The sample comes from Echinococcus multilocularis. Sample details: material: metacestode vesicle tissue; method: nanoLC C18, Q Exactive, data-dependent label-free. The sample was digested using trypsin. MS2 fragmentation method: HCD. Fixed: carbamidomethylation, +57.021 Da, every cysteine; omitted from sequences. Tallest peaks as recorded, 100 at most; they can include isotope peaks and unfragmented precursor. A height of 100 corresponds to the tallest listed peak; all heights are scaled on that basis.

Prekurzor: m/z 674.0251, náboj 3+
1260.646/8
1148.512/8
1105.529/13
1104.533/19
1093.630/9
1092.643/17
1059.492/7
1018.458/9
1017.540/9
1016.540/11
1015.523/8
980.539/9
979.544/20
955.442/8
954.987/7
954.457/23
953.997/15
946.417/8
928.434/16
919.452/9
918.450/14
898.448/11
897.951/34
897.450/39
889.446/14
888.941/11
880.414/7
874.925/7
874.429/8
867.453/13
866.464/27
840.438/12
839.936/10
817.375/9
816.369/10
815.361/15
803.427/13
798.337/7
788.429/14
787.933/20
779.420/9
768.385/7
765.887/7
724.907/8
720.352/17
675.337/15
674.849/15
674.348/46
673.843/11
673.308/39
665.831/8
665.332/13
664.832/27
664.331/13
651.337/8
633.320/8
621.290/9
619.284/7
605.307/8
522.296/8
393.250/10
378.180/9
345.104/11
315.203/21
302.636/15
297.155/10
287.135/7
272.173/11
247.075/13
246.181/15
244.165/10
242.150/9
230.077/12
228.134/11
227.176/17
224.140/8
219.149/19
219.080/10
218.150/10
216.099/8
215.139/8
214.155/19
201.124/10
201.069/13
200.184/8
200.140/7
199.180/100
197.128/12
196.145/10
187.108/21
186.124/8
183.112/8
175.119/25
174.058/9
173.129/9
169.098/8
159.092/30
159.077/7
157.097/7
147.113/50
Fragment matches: 147.113: y1 +K; 246.181: y2 +V; 393.250: y3 +F; 197.128: y3^2+; 522.296: y4 +E; 651.337: y5 +E; 866.464: y7 +SK; 979.544: y8 +I; 1092.643: y9 +L; 724.907: y12^2+ +NNK; 839.936: y14^2+ +DD; 897.450: y15^2+ +D; 953.997: y16^2+ +I; 227.176: b2 +II; 928.434: b8; 633.320: y5-18; 888.941: y15-17^2+; 199.180: a2; 345.104: internal-DDN; 200.184: a2 M+1; 840.438: y14^2+ M+1; 889.446: y15-17^2+ M+1; 897.951: y15^2+ M+1; 898.448: y15^2+ M+2; 980.539: y8 M+1
Putative IDs: {"IIDDDNNKLISKEEFVK": "99%"}
Formula: C89H146N22O31 | Precursor error: +0.5 ppm | Share of listed intensity explained: 34% | Species: Echinococcus multilocularis | Neutral mass: 2019.053 Da | Order not fixed by the main ion series: N6-K8, S11-K12